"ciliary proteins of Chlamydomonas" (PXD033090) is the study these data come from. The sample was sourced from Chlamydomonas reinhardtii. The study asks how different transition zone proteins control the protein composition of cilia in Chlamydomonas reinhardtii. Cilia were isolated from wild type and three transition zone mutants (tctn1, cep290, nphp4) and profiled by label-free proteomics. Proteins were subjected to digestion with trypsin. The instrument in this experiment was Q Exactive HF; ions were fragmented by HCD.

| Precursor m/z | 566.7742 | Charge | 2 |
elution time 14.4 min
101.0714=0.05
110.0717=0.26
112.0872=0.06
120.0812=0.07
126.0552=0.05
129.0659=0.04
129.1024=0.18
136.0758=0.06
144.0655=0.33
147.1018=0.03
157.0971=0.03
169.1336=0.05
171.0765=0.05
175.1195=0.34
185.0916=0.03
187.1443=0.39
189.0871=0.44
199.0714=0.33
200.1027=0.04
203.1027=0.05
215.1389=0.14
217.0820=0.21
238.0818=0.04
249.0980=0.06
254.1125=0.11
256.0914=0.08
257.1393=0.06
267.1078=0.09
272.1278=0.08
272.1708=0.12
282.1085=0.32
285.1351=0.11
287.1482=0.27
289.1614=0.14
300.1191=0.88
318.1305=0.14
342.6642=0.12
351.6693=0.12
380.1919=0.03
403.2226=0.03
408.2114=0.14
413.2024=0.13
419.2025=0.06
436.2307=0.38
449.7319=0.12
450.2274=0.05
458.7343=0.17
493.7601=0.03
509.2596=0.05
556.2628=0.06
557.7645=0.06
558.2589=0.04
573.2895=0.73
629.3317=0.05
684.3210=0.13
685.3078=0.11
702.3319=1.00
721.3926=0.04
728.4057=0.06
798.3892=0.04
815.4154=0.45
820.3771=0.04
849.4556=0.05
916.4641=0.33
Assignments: y5+ = 702.3319; b3-H2O+ = 300.1191; y4+ = 573.2895; y6+ = 815.4154; a2+ = 189.0871; internal-TI-CO = 187.1443; y3+ = 436.2307; y1+ = 175.1195; b2-H2O+ = 199.0714; y7+ = 916.4641; y4++ = 287.1482; immonium H = 110.0717; b2+ = 217.0820; y7++ = 458.7343; y6++ = 408.2114; y2+ = 289.1614; b3+ = 318.1305; internal-TI = 215.1389; y5-H2O+ = 684.3210; b4-H2O+ = 413.2024; y5++ = 351.6693; y5-H2O++ = 342.6642; y7-H2O++ = 449.7319; internal-HF = 285.1351; y5-NH3+ = 685.3078; internal-EH = 267.1078; immonium F = 120.0812; y4-NH3+ = 556.2628; immonium R-NH3 = 112.0872; internal-EH-H2O = 249.0980; y3-NH3+ = 419.2025; precursor-H2O++ = 557.7645; internal-HF-CO = 257.1393; y8++ = 509.2596; internal-TT = 203.1027; precursor-NH3++ = 558.2589; y6-NH3+ = 798.3892; internal-TT-H2O = 185.0916; internal-IEH = 380.1919
Peptide: DTTIEHFNR, confident
Elemental formula: C48H73N15O17
Error: +2.6 ppm
Intensity explained: 80%
Observed mass: 1131.534 Da
Residues the ladder does not order: none